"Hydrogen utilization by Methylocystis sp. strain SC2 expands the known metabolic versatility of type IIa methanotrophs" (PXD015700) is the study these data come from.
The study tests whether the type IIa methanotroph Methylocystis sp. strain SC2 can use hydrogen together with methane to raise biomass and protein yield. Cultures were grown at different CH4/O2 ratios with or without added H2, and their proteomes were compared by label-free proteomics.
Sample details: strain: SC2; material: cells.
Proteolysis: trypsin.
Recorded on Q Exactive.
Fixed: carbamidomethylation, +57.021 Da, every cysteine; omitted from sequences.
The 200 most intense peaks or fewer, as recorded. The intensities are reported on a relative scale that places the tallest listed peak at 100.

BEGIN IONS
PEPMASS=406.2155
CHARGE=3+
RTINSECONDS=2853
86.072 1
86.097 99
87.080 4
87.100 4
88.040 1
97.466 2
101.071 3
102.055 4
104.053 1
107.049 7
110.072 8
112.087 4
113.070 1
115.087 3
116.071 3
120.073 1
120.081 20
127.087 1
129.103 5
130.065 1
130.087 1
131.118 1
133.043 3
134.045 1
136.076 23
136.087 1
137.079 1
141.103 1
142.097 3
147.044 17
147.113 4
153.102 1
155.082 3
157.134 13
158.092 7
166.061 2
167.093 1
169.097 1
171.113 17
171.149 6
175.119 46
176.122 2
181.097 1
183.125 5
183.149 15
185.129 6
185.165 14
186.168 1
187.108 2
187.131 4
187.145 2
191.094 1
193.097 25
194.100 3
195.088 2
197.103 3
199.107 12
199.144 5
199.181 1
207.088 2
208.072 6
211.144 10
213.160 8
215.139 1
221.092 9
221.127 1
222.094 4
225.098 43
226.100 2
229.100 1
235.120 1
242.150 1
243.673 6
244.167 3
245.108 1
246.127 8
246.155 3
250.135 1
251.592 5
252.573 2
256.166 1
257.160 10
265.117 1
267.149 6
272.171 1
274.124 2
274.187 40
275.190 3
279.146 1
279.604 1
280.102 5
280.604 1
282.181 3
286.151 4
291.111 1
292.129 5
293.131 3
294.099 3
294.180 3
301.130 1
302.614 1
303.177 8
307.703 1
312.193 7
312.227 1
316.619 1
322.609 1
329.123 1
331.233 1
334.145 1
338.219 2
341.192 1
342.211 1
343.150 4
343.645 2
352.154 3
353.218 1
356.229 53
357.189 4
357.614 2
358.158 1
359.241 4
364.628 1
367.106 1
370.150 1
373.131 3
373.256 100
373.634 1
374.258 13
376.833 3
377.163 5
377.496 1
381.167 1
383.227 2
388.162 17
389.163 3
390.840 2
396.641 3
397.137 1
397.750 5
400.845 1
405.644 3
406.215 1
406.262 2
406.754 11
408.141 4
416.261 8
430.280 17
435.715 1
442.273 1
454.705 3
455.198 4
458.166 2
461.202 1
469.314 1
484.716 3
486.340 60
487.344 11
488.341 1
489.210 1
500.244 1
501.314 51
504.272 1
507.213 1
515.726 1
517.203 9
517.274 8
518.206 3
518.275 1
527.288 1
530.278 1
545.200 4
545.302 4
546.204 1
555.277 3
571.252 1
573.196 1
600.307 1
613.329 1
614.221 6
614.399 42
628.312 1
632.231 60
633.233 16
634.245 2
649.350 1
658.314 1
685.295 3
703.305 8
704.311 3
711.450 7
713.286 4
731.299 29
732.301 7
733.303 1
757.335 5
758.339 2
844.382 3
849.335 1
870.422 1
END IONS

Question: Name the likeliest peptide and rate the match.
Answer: SHYEDVLVVR
Conf.: very high, 99%

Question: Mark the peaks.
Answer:
373.256	y3
86.097	Imm-L/I
632.231	b5
486.340	y4
356.229	y3-NH3
175.119	y1
225.098	b2
274.187	y2
731.299	b6
136.076	Imm-Y
388.162	b3
633.233	b5 M+1
185.165	int. VL-CO
374.258	y3 M+1
487.344	y4 M+1
257.160	y2-NH3
517.203	b4
703.305	a6
110.072	Imm-H
213.160	int. VL
732.301	b6 M+1
158.092	y1-NH3
243.673	y4^2
171.149	int. VV-CO
614.221	b5-H2O
199.144	int. VV
112.087	Imm-R-NH3
87.100	Imm-L/I M+1
713.286	b6-H2O
408.141	int. YED
545.200	int. HYED
187.131	y3^2
102.055	Imm-E
704.311	a6 M+1
197.103	a2
275.190	y2 M+1
389.163	b3 M+1
844.382	b7
518.206	b4 M+1
226.100	b2 M+1
207.088	b2-H2O
176.122	y1 M+1
733.303	b6 M+2
370.150	b3-H2O
88.040	Imm-D
316.619	b5^2
406.215	precursor^3
312.227	int. VLV
301.130	int. HY
186.168	int. VL-CO M+1
137.079	Imm-Y M+1
469.314	y4-NH3
489.210	a4
546.204	int. HYED M+1
342.211	y6-NH3^2

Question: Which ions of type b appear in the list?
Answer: b2, b3, b4, b5, b6 and b7.